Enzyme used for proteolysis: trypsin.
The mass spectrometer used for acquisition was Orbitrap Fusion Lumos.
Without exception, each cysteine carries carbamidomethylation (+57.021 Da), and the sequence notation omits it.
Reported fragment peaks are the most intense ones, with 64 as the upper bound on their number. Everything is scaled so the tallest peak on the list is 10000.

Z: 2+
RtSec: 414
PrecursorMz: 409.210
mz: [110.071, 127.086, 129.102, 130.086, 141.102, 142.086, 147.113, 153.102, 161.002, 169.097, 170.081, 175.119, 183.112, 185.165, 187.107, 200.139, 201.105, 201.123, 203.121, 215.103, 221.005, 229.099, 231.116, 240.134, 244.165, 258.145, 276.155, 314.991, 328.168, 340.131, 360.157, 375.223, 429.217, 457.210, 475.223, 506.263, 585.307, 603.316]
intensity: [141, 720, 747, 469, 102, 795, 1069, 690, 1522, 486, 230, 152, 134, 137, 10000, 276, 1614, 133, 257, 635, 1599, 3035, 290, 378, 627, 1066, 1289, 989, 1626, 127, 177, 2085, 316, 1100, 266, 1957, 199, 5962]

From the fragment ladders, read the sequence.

Precursor at m/z 409.210 and 2+, hence neutral mass 816.405 Da.

y series, reading in from the C-terminus, initial value water plus a proton (19.018):
y1 147.113: +128.095 = K
y2 276.155: +129.042 = E
y3 375.223: +99.068 = V
y4 506.263: +131.040 = M
y5 603.316: +97.053 = P
The gap from the last y ion to the whole peptide (MH+) is 214.10, which corresponds to perhaps D + V (order unknown)

Reading, N- to C-terminus: <214.10>PMVEK (unresolved stretches are given as masses).

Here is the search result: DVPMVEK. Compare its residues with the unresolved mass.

- DV: calculated 214.095, observed 214.10
Peptide mass: 816.405 Da (calculated).

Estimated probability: 99%
Assigned peaks: 147.113 = y1 +K, 276.155 = y2 +E, 375.223 = y3 +V, 506.263 = y4 +M, 603.316 = y5 +P, 215.103 = b2 +DV, 129.102 = y1-H2O, 130.086 = y1-NH3, 258.145 = y2-H2O, 585.307 = y5-H2O, 187.107 = a2, 201.105 = internal PM-CO, 203.121 = internal MV-CO, 229.099 = internal PM, 231.116 = internal MV, 328.168 = internal VPM, 360.157 = internal MVE, 457.210 = internal PMVE